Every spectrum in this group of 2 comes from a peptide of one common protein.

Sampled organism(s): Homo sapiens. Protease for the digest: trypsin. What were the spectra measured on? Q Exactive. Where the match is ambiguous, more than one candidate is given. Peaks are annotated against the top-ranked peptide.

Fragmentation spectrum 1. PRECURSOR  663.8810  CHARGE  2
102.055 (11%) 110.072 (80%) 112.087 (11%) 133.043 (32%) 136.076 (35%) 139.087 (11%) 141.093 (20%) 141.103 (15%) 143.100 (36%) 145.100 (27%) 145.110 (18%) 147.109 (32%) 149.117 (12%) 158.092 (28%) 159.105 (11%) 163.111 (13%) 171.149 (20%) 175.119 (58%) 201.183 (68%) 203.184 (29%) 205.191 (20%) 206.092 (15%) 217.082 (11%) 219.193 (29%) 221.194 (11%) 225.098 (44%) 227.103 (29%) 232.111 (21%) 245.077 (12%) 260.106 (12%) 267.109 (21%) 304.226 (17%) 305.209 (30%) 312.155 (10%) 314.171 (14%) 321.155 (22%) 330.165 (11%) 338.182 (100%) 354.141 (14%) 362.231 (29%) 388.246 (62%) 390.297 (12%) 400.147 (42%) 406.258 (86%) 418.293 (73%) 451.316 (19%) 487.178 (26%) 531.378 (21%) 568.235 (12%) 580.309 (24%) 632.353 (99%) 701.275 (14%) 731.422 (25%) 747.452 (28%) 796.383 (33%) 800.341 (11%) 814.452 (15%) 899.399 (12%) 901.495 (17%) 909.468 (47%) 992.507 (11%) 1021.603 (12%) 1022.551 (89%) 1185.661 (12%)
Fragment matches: E immonium at 102.055, R-NH3 immonium at 112.087, Y immonium at 136.076, y1-NH3 at 158.092, y1 at 175.119, internal ISE-H2O at 312.155, y2-NH3 at 321.155, internal ISE at 330.165, y2 at 338.182, a1 at 390.297, b1 at 418.293, b2 at 531.378, y4 at 580.309, b4 at 747.452, y6 at 796.383, y7 at 909.468
Proposed peptide: [iTRAQ8plex]-LISEIEYR
Match probability: 0.98

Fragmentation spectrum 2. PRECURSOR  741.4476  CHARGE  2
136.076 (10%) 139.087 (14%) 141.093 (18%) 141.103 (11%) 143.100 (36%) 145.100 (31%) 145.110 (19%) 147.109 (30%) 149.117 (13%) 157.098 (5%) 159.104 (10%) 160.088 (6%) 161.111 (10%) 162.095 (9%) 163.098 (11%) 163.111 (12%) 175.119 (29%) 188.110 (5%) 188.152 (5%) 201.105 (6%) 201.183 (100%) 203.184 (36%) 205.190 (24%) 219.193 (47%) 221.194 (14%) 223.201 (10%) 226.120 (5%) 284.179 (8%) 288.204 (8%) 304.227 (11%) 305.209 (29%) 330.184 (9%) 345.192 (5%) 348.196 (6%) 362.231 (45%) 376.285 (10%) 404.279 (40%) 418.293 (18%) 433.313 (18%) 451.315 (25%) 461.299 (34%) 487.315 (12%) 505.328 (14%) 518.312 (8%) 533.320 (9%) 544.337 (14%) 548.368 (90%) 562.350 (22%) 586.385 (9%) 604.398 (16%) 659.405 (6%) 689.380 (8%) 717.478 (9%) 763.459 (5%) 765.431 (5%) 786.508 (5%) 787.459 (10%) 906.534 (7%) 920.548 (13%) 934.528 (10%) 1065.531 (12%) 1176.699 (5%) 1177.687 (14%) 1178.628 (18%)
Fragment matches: internal PAG at 226.120, intact tag at 305.209, b1 at 362.231, a2 at 433.313, y1 at 451.315, b2 at 461.299, b3-H2O at 544.337, y2 at 548.368, b3 at 562.350, b4 at 659.405, b6 at 787.459, a7 at 906.534, y6 at 920.548, b7 at 934.528
Proposed peptide: [iTRAQ8plex]-GVTPAGFPK[iTRAQ8plex]
Match probability: 0.99

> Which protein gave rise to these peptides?
Palladin (PALLD, Q8WX93).

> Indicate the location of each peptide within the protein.
GVTPAGFPK (875-883), LISEIEYR (968-975).

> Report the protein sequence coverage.
Residues covered: 17; residues in the protein: 1383; coverage: 1%.